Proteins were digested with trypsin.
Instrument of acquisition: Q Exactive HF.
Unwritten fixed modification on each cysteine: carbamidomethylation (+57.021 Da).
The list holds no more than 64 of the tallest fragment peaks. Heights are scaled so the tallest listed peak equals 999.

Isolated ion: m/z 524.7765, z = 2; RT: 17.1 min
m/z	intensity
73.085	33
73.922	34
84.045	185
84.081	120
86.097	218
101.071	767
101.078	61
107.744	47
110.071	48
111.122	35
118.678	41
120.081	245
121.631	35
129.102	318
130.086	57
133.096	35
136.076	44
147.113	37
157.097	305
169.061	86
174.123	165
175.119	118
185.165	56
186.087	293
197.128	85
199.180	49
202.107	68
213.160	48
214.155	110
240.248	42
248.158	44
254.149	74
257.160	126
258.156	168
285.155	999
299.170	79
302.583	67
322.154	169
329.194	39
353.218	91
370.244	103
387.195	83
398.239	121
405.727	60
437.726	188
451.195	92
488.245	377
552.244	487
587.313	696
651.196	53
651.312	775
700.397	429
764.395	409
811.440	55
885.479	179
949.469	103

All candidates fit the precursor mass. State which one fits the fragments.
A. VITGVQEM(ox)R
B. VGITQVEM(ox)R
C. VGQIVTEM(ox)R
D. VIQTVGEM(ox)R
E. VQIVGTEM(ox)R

VGQIVTEM(ox)R, option C.

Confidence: 99%
Fragment annotation:
  84.05 E-H2O immonium
  86.10 L/I immonium
  101.07 Q immonium
  129.10 a2+
  157.10 b2+
  175.12 y1+
  185.17 int(IV-CO)
  186.09 int(GQ)
  213.16 int(IV)
  257.16 a3+
  258.16 y2-CH4SO+
  285.16 b3+
  299.17 int(GQI)
  322.15 y2+
  370.24 a4+
  387.20 y3-CH4SO+
  398.24 b4+
  437.73 y7-H2O++
  451.20 y3+
  488.25 y4-CH4SO+
  552.24 y4+
  587.31 y5-CH4SO+
  651.31 y5+
  700.40 y6-CH4SO+
  764.40 y6+
  885.48 y8-CH4SO+
  949.47 y8+